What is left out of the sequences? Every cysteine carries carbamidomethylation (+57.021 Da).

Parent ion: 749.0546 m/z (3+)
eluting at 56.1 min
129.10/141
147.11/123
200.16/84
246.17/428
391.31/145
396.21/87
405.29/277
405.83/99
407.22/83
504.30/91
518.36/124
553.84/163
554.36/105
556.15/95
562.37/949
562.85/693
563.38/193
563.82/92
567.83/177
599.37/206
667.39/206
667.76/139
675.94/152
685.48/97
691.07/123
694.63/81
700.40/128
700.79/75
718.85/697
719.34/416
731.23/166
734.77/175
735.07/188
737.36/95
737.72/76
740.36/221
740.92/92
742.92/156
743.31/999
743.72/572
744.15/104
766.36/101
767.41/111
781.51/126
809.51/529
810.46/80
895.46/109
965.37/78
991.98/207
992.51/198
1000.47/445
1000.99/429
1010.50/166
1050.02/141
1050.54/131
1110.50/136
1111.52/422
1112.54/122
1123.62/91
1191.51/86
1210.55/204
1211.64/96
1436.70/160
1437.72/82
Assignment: (carb)-RSPSKPLPEVTDEYKNDVK 65%; else something else 35%
Peaks accounted for: y1-H2O = 129.10; y1 = 147.11; b1 = 200.16; y2 = 246.17; b7++ = 405.29; b9++ = 518.36; y9++ = 556.15; b10++ = 567.83; b5 = 599.37; b12++ = 675.94; b18+++ = 700.40; y12++ = 718.85; b13++ = 740.36; p-H2O+++ = 743.31; y6 = 766.36; a7 = 781.51; b7 = 809.51; b7 13C = 810.46; y7 = 895.46; b17-NH3++ or b17-H2O++ = 991.98; y8-H2O = 992.51; b17++ = 1000.47; y8 = 1010.50; b18++ = 1050.02; y9 = 1111.52; y9 13C = 1112.54; y10 = 1210.55; y10 13C = 1211.64; y12 = 1436.70; y12 13C = 1437.72

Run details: Sample from Homo sapiens. Peptides were produced with trypsin as the protease. The spectra come from Orbitrap Fusion Lumos, and fragmentation was by HCD. Low-resolution MS/MS; allow 0.5 m/z on fragment masses.